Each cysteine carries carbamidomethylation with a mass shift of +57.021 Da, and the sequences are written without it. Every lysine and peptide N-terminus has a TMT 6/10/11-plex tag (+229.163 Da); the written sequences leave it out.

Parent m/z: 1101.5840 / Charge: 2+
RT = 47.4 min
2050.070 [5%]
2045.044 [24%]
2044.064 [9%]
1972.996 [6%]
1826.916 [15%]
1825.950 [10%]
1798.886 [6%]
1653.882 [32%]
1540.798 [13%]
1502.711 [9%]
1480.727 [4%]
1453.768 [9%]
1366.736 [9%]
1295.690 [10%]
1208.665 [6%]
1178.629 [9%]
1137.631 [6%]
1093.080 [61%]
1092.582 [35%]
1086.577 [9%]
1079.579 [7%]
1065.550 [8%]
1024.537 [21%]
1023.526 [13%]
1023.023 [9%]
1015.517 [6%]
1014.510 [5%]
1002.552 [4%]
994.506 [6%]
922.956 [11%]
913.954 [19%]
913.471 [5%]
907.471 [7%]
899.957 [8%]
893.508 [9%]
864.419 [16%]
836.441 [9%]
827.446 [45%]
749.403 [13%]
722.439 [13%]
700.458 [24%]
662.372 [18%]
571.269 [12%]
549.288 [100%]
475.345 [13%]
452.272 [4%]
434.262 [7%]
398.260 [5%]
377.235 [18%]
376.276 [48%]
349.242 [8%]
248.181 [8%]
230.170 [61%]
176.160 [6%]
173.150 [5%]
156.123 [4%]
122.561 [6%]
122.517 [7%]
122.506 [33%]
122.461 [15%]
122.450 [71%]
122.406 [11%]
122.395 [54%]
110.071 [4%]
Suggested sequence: unidentified
Neutral mass: 2201.153 Da

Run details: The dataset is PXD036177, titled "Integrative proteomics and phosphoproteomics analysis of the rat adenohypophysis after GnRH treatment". The origin of the sample is Rattus norvegicus. Digestion protease: trypsin. The peptide ions were fragmented by HCD; the mass spectrometer was Q Exactive HF.